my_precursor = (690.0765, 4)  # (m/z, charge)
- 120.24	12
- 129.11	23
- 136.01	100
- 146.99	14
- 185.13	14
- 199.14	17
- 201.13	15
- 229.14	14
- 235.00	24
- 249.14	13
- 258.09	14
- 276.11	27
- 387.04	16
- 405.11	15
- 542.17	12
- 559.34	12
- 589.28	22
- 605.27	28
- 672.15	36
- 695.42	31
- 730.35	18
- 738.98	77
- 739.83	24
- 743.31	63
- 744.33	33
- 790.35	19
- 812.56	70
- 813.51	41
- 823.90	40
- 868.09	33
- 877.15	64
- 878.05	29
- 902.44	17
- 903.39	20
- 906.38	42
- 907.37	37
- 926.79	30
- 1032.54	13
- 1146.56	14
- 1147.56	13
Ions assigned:
146.99 y1
276.11 y2
405.11 y3
589.28 y5
902.44 y8
1146.56 y10
695.42 y12^2
738.98 y13^2
812.56 y14^2
877.15 y15^2
926.79 y16^2
559.34 b6
672.15 b7
743.31 b8
906.38 b9
129.11 y1-H2O
258.09 y2-H2O
387.04 y3-H2O
542.17 b6-NH3 or y14^3
136.01 immonium Y
744.33 b8 13C
Call: DGSNKGIAYVEFSNEDEANKALEEK (high, 99%)
PTMs: none
Molecular formula: C117H181N31O46
Intensity explained: 63%
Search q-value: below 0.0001

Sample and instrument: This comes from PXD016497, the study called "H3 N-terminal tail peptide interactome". Sample origin: Xenopus laevis. Sample details: material: egg extract; extract: biotinylated H3.3 N-terminal tail peptide pull-down, streptavidin beads. Proteins were digested with trypsin. Instrument: Orbitrap Fusion, HCD. Fragment masses are of low resolution, good to about 0.5 m/z.